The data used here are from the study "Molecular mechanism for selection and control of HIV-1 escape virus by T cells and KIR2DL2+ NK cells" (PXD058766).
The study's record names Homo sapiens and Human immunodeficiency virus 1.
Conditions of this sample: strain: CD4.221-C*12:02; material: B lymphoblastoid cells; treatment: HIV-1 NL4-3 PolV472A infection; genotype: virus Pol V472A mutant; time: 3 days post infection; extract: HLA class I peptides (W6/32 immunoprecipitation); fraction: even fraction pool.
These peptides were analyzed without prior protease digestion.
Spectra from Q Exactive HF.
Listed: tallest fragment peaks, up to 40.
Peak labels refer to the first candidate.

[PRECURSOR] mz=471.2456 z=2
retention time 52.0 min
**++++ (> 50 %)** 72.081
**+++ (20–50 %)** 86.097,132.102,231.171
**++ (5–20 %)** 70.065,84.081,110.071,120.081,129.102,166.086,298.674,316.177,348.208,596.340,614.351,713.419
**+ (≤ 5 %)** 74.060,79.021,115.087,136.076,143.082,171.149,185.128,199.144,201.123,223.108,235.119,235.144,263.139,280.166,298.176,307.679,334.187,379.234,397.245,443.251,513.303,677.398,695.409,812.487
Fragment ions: 166.086 y1; 223.108 y2; 143.082 b2; 614.351 b6-H2O; 307.679 b6-H2O^2; 115.087 a2; 72.081 immonium V; 120.081 immonium F
Peptide candidates:
1. AAFRVSSGF, high
Calculated monoisotopic mass: 940.4767 Da; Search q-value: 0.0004; Observed mass: 940.477 Da; Residues the ladder does not order: F3-S7